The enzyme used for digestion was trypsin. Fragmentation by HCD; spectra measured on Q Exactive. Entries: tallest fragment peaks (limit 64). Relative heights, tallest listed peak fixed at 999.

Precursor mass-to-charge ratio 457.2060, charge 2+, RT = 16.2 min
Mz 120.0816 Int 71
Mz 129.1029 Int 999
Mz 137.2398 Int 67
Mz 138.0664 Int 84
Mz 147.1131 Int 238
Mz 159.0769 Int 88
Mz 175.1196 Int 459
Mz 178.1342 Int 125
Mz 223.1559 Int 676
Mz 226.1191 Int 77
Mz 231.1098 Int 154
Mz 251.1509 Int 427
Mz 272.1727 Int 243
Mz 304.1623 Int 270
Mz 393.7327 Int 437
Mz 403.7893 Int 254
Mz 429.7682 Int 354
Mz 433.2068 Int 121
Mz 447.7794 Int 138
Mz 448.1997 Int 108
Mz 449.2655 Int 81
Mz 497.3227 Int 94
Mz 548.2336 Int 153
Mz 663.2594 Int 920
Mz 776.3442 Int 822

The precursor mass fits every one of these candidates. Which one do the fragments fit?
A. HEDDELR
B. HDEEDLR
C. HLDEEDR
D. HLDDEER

Candidate D. b and y ions with a match: 2 for A, 2 for B, 5 for C and 7 for D.

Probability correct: 99%
Fragment assignments:
175.1196  y1
223.1559  a2
251.1509  b2
304.1623  y2
433.2068  y3
448.1997  parent-18^2
548.2336  y4
663.2594  y5
776.3442  y6